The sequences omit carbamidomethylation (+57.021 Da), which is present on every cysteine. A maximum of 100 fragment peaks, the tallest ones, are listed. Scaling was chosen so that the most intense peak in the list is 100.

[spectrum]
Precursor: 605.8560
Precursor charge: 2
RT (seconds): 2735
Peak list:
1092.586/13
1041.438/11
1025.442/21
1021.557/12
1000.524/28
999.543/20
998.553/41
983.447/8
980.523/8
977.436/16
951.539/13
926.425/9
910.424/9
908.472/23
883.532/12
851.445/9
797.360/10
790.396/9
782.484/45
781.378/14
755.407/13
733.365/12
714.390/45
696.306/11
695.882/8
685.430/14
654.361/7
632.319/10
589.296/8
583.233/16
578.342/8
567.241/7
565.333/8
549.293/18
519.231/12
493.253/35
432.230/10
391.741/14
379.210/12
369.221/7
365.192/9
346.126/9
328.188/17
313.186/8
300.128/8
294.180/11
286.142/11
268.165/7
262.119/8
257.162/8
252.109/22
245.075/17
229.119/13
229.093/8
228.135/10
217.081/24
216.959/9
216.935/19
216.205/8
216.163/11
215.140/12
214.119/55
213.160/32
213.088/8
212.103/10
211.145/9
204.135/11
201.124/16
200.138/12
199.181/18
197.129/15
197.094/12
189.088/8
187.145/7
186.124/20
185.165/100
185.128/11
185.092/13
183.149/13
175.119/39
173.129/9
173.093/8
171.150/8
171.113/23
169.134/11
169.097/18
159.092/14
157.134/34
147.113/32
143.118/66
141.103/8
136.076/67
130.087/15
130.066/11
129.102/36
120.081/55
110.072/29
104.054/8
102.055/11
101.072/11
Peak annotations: 147.113 [y1 +K], 685.430 [y7], 782.484 [y8 +P], 391.741 [y8++], 883.532 [y9 +T], 998.553 [y10 +D], 213.160 [b2 +VI], 328.188 [b3 +D], 129.102 [y1-H2O], 130.087 [y1-NH3], 200.138 [y2-H2O], 201.124 [y2-NH3], 980.523 [y10-H2O], 185.165 [a2]
First choice: VIDTPPVTAVAK (probable)
Calculated mass: 1209.6969 Da
Backbone bonds with an ion: 5 of 11
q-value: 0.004
Order not shown by the fragments: V1-I2, P6-A11

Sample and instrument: The peptides result from digestion with trypsin. Method used for fragmentation: HCD.